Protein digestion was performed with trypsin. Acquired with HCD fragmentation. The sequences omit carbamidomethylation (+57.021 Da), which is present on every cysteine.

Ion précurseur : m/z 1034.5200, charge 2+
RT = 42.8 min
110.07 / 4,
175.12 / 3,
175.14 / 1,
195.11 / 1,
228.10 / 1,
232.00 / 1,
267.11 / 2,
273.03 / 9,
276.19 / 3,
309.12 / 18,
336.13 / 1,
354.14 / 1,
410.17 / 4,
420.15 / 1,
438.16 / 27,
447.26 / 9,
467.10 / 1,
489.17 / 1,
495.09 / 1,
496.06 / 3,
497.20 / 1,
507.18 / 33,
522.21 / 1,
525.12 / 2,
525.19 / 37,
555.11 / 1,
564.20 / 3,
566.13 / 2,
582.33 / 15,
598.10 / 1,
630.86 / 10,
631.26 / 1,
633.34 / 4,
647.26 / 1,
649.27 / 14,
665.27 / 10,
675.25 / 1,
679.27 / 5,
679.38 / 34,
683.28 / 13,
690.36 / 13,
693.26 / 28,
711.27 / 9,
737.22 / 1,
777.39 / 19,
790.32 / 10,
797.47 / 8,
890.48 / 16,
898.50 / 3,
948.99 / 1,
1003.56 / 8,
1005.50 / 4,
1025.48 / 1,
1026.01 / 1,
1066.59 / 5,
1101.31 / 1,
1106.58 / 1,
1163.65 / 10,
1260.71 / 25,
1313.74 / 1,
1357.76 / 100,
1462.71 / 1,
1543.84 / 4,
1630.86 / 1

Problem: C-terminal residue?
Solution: Arginine (R)

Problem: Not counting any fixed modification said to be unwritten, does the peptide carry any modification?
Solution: Yes. Modification(s): acetylation on the N-terminus.

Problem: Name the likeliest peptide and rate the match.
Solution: (+42.01)-EHESWPPPPATPGAGGLAVR, confident, 99%

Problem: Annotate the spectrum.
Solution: [(175.12, "y1 +R"), (797.47, "y9"), (898.50, "y10 +T"), (1066.59, "y12 +PA"), (1163.65, "y13 +P"), (582.33, "y13^2+"), (1260.71, "y14 +P"), (630.86, "y14^2+"), (1357.76, "y15 +P"), (679.38, "y15^2+"), (1543.84, "y16 +W"), (1630.86, "y17 +S"), (948.99, "y19^2+ +HE"), (309.12, "b2 +(+42.01)-EH"), (438.16, "b3 +E"), (525.19, "b4 +S"), (711.27, "b5 +W"), (420.15, "b3-18"), (507.18, "b4-18"), (693.26, "b5-18"), (790.32, "b6-18"), (410.17, "a3"), (497.20, "a4"), (683.28, "a5"), (1026.01, "precursor-17^2+"), (195.11, "internal-PP"), (267.11, "internal-HE"), (336.13, "internal-HES-18"), (354.14, "internal-HES"), (110.07, "imm(H)")]

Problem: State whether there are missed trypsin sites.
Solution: Missed sites: 0.

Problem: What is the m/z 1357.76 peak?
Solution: It is y15 at m/z 1357.76: the last 15 residues (PPPPATPGAGGLAVR), charge 1+.